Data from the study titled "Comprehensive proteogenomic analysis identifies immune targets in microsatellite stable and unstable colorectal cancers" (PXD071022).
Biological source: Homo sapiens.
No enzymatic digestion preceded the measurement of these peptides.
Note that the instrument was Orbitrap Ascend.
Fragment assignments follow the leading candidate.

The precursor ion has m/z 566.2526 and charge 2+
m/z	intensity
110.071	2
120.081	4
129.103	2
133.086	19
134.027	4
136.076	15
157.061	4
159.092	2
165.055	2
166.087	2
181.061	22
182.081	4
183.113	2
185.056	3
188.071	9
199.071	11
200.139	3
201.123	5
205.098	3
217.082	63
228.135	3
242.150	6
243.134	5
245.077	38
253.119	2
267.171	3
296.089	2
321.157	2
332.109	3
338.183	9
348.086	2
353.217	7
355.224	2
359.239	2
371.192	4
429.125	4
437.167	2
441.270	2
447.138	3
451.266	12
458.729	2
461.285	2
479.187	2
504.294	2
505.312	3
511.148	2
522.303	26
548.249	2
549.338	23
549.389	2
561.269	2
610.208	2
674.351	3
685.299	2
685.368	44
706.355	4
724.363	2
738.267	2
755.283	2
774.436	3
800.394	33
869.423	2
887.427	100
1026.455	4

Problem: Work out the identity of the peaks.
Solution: 182.08 = y(1); 338.18 = y(2); 451.27 = y(3); 522.30 = y(4); 685.37 = y(5); 800.39 = y(6); 887.43 = y(7); 245.08 = b(2); 332.11 = b(3); 447.14 = b(4); 321.16 = y(2)-NH3; 504.29 = y(4)-H2O; 869.42 = y(7)-H2O; 429.13 = b(4)-H2O; 217.08 = a(2); 437.17 = int. SDYA; 136.08 = imm(Y)

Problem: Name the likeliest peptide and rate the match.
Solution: DESDYALRY, probability 99%

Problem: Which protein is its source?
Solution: Protein SPT2 homolog (SPTY2D1, Q68D10), residues 632 to 640.

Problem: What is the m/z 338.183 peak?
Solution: The signal at m/z 338.183 is annotated y(2): the last 2 residues (RY), charge 1+.